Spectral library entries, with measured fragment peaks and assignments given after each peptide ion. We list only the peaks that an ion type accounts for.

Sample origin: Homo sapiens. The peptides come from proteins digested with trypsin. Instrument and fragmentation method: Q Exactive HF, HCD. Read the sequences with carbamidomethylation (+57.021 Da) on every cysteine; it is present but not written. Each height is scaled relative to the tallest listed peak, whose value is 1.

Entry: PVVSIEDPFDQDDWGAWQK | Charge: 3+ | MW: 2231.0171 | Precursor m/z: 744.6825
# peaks
120.08 (1.00) = Imm-F
129.10 (0.70) = y1-H2O
130.09 (0.29) = y1-NH3
147.11 (0.50) = y1
159.09 (0.65) = Imm-W
169.13 (0.35) = a2
197.13 (0.55) = b2
257.16 (0.23) = y2-H2O
258.14 (0.22) = y2-NH3
275.17 (0.24) = y2
296.20 (0.40) = b3
360.16 (0.41) = DPF internal
461.25 (0.37) = y3
589.30 (0.51) = y5
625.35 (0.28) = b6
740.38 (0.99) = b7
775.38 (0.28) = y6
890.40 (0.24) = y7
1005.44 (0.33) = y8
END
Conf.: 0.99

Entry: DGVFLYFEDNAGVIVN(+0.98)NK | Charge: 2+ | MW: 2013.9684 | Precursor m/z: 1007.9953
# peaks
120.08 (0.92) = Imm-F
129.10 (0.76) = y1-H2O
136.08 (0.91) = Imm-Y
147.11 (0.31) = y1
244.13 (0.22) = a3
261.16 (0.51) = y2
272.12 (1.00) = b3
341.22 (0.41) = AGVI internal
376.19 (0.45) = y3
419.19 (0.47) = b4
430.16 (0.24) = EDNA internal
475.25 (0.33) = y4
532.28 (0.25) = b5
588.34 (0.34) = y5
744.43 (0.26) = y7
790.38 (0.25) = y14-NH3++
1173.60 (0.22) = y11
1320.63 (0.69) = y12
1483.72 (0.47) = y13
END
Conf.: 0.95

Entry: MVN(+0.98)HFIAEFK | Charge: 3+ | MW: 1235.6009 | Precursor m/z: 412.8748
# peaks
120.08 (1.00) = Imm-F
129.10 (0.51) = y1-H2O
130.09 (0.26) = y1-NH3
147.11 (0.42) = y1
203.12 (0.58) = a2
276.17 (0.10) = y2-H2O
294.18 (0.97) = y2
352.16 (0.17) = VN(+0.98)H internal
400.16 (0.18) = N(+0.98)HF internal
405.21 (0.12) = y3-H2O
423.22 (0.10) = y3
446.24 (0.27) = y7++
461.24 (0.11) = FIAE internal
494.26 (0.44) = y4
494.75 (0.28) = y8-H2O++
495.25 (0.31) = y8-H2O++ iso1
499.23 (0.07) = VN(+0.98)HF internal
503.75 (0.32) = y8++
544.28 (0.12) = y9-H2O++
553.28 (0.14) = y9++
607.35 (0.34) = y5
754.41 (0.63) = y6
END
Conf.: 0.99

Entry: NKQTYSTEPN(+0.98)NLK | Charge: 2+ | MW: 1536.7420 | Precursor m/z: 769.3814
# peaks
129.10 (0.47) = y1-H2O
147.11 (0.14) = y1
225.13 (0.11) = b2-H2O
226.12 (0.39) = b2-NH3
243.14 (0.38) = b2
260.20 (0.10) = y2
327.13 (0.10) = PN(+0.98)N internal
353.19 (0.12) = b3-H2O
354.18 (0.07) = b3-NH3
371.20 (0.27) = b3
374.24 (0.32) = y3
440.21 (0.06) = PN(+0.98)NL internal
455.22 (0.07) = b4-NH3
472.25 (0.08) = b4
489.27 (0.09) = y4
569.30 (0.11) = y5-NH3
586.32 (1.00) = y5
618.29 (0.05) = b5-NH3
635.32 (0.07) = b5
639.30 (0.05) = y11-H2O++
697.35 (0.06) = y6-H2O
712.36 (0.09) = y12++
715.37 (0.08) = y6
760.37 (0.10) = prec-H2O++
760.87 (0.20) = prec-NH3++
816.41 (0.08) = y7
903.44 (0.28) = y8
935.42 (0.06) = b8-NH3
952.44 (0.12) = b8
1066.51 (0.23) = y9
1149.54 (0.05) = y10-H2O
1167.55 (0.43) = y10
1260.57 (0.05) = b11-H2O
1277.61 (0.08) = y11-H2O
1278.59 (0.23) = y11-NH3
1295.61 (0.24) = y11
END
Conf.: 0.95